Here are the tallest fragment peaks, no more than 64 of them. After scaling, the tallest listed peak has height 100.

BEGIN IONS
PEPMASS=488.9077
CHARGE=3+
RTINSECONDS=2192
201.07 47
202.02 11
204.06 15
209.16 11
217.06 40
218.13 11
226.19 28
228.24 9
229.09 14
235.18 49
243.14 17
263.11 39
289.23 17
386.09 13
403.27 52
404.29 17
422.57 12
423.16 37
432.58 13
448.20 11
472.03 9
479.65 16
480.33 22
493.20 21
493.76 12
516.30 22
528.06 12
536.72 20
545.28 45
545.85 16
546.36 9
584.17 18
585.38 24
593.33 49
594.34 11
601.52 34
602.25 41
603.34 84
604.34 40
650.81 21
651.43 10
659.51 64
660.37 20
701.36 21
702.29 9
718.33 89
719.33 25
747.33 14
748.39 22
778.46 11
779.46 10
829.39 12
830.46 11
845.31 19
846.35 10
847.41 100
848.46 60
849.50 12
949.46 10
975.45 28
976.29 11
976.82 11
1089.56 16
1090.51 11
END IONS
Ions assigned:
  289.23 y2
  403.27 y3
  516.30 y4
  603.34 y5
  718.33 y6
  847.41 y7
  975.45 y8
  1089.56 y9
  545.28 y9(2+)
  602.25 y10(2+)
  659.51 y11(2+)
  263.11 b2
  747.33 b6
  949.46 b8
  701.36 y6-17
  829.39 y7-18
  235.18 a2
  404.29 y3 M+1
  604.34 y5 M+1
  702.29 y6-17 M+1
  719.33 y6 M+1
  848.46 y7 M+1
  976.29 y8 M+1
  1090.51 y9 M+1
Ranked matches: {"FDINKEDSLNNR": "99%"}
Modified residues: none
Chemical formula: C61H97N19O23
Explained intensity: 55%
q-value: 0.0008
Neutral mass: 1463.701 Da
Order not shown by the fragments: N11-R12

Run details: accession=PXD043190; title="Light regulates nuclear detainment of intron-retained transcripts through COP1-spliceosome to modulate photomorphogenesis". Sample from Arabidopsis thaliana. Experimental condition: genotype: DCS6 overexpression (YFP tag); treatment: immunoprecipitation bait DCS6 (YFP tag). The proteins had been digested by trypsin. Instrument used: Orbitrap Fusion. Fragmentation used: HCD. Low-resolution MS/MS; allow 0.5 m/z on fragment masses.